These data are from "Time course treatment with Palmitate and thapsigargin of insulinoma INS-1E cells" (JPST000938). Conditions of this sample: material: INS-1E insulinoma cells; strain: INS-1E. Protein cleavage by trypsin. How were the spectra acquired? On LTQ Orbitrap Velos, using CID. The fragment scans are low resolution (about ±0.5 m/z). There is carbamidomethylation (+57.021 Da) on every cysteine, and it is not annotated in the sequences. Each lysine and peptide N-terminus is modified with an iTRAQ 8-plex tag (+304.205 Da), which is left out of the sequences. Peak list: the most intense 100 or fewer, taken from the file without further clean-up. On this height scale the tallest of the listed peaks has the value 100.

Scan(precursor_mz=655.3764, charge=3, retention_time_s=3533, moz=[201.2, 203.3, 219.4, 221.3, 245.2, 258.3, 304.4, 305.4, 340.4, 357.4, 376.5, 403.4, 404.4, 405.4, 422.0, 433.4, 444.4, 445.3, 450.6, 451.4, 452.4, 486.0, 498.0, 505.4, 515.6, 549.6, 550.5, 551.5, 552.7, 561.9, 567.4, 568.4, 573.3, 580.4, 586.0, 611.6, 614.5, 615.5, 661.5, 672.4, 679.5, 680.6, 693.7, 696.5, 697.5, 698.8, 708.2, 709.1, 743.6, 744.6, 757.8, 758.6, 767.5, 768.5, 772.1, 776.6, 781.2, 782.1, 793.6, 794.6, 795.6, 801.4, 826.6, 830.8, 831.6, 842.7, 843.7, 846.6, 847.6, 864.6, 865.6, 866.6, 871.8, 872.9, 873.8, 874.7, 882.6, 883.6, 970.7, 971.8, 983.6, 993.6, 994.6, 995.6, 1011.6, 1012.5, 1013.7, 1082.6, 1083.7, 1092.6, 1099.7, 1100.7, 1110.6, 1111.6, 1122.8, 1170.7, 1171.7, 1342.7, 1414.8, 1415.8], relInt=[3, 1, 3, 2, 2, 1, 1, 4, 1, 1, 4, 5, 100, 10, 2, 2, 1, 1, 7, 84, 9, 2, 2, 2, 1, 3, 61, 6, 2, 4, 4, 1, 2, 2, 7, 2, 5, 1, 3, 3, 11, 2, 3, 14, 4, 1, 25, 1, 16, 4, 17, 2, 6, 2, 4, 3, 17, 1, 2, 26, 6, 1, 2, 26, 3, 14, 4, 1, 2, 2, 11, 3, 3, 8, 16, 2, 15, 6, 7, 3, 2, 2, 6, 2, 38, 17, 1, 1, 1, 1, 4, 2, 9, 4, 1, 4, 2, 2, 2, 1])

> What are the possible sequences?
- VPLEVQEADEVK (confidence 99%)

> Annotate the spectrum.
m/z 376.5: a1
m/z 404.4: b1
m/z 405.4: b1 M+1
m/z 451.4: y1
m/z 452.4: y1 M+1
m/z 486.0: b6++
m/z 550.5: y2
m/z 551.5: y2 M+1
m/z 561.9: y7++
m/z 586.0: b8++
m/z 611.6: y8++
m/z 614.5: b3
m/z 615.5: b3 M+1
m/z 661.5: y3-H2O
m/z 679.5: y3
m/z 680.6: y3 M+1
m/z 708.2: b10++
m/z 743.6: b4
m/z 744.6: b4 M+1
m/z 757.8: b11++
m/z 772.1: y11-H2O++
m/z 776.6: y4-H2O
m/z 781.2: y11++
m/z 794.6: y4
m/z 795.6: y4 M+1
m/z 842.7: b5
m/z 843.7: b5 M+1
m/z 847.6: y5-H2O
m/z 865.6: y5
m/z 866.6: y5 M+1
m/z 970.7: b6
m/z 971.8: b6 M+1
m/z 994.6: y6
m/z 995.6: y6 M+1
m/z 1099.7: b7
m/z 1100.7: b7 M+1
m/z 1170.7: b8
m/z 1171.7: b8 M+1

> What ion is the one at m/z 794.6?
The annotation at m/z 794.6 is y4, which stands for the last 4 residues (DEVK), charge 1+.